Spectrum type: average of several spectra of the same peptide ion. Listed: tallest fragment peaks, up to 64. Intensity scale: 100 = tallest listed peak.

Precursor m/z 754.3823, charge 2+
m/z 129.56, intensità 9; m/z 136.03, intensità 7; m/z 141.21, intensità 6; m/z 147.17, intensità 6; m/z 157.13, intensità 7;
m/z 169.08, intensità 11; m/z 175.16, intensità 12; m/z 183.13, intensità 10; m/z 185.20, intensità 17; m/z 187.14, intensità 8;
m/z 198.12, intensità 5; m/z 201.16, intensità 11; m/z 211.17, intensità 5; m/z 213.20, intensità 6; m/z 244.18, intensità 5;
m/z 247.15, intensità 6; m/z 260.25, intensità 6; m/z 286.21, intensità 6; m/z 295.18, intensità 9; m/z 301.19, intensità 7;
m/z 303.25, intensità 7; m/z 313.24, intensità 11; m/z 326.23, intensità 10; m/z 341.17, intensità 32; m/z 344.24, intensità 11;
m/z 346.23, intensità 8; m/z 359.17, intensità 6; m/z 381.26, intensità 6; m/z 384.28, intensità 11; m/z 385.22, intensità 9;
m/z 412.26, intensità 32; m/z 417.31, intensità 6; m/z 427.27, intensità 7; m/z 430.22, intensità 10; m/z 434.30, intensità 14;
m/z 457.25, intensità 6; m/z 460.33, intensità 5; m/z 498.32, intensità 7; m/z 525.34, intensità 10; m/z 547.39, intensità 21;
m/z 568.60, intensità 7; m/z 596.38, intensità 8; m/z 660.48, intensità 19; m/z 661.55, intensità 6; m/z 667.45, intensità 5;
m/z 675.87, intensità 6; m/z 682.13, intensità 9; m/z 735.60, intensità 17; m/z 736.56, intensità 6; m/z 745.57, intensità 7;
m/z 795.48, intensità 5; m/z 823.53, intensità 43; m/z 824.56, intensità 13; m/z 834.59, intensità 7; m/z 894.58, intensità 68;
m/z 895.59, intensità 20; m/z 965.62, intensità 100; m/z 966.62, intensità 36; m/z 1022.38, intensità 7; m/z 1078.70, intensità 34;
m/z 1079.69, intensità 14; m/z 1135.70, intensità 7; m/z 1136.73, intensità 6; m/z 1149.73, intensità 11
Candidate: EGGDALAAYILMQR
Confidence: 99%
Modified residues: none; Chemical formula: C65H106N18O21S; Theoretical neutral mass: 1506.7501 Da; Explained intensity: 67%; Stretches of unproven order: E1-G2
Matched peaks: {"175.16": "y1", "303.25": "y2", "434.30": "y3", "547.39": "y4", "660.48": "y5", "823.53": "y6", "894.58": "y7", "965.62": "y8", "1078.70": "y9", "1149.73": "y10", "187.14": "b2", "244.18": "b3", "359.17": "b4", "430.22": "b5", "157.13": "y1-H2O", "286.21": "y2-NH3", "417.31": "y3-NH3", "169.08": "b2-H2O", "341.17": "b4-H2O", "412.26": "b5-H2O", "525.34": "b6-H2O", "596.38": "b7-H2O", "667.45": "b8-H2O", "745.57": "precursor-H2O++", "136.03": "Y immonium", "824.56": "y6 M+1", "895.59": "y7 M+1", "966.62": "y8 M+1", "1079.69": "y9 M+1"}

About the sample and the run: Organism: Zea mays. Ion dissociation was performed by HCD. Fragment masses are of low resolution, good to about 0.5 m/z.